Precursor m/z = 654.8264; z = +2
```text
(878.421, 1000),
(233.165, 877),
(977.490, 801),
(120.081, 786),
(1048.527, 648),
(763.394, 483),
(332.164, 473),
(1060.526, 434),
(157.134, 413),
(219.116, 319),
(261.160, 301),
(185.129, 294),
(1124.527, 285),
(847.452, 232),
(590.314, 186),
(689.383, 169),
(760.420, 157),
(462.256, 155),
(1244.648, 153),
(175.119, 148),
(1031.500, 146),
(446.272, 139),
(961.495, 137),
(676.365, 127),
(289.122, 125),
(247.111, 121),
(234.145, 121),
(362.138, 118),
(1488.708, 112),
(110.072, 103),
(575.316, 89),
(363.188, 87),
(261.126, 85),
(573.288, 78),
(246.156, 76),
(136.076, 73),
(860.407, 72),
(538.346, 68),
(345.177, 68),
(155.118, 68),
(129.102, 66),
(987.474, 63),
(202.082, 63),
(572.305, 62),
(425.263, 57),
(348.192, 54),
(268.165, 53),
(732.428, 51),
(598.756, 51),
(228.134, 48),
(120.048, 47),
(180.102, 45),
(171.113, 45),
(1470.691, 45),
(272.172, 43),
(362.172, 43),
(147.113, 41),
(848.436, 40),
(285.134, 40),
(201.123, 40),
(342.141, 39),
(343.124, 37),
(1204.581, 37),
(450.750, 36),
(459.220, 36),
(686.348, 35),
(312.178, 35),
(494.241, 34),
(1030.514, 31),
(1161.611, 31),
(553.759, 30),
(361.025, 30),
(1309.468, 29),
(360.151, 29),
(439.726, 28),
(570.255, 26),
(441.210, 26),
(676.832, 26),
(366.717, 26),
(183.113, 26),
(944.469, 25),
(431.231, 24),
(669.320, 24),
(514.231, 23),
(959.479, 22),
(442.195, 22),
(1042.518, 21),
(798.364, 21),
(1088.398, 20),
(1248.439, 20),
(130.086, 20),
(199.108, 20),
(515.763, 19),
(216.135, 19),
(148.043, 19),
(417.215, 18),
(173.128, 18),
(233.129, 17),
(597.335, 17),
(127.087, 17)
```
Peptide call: AIM[Oxidation]VDSTESIAR, probability 0.99
PTMs: oxidation on M3; Precursor error: -0.7 ppm; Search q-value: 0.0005; Protein: Putative UDP-glucose 4-epimerase (NCAV_1209, A0A2K5ARV2); Protein positions: 86-97; Organism: Candidatus Nitrosocaldus; Observed mass: 1307.638 Da; Order not fixed by the main ion series: A1-I2, S9-I10
Annotation: 157.134 a2, 175.119 y1, 185.129 b2, 246.156 y2, 268.165 b3-CH4SO, 332.164 b3, 362.138 internal-M[Oxidation]VD, 431.231 b4, 446.272 y4, 553.759 y10-H2O++, 575.316 y5, 676.365 y6, 763.394 y7, 860.407 y8-H2O, 878.421 y8, 959.479 y9-H2O, 977.490 y9, 1060.526 y10-CH4SO, 1124.527 y10

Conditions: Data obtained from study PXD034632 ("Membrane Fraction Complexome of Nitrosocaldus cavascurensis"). Source organism: Candidatus Nitrosocaldus cavascurensis. Recorded for this sample: material: cell membrane fraction; medium: freshwater medium with 1 mM ammonium chloride and 1 mM pyruvate; setting: bioreactor batch culture at 68 °C, pH 7.0; extract: n-dodecyl-beta-D-maltoside solubilized membrane proteins, blue-native PAGE gel bands. The digestion used trypsin. Mass spectrometer used: Q Exactive HF. Processing: isotope clusters collapsed and converted to charge 1; other peaks left as measured.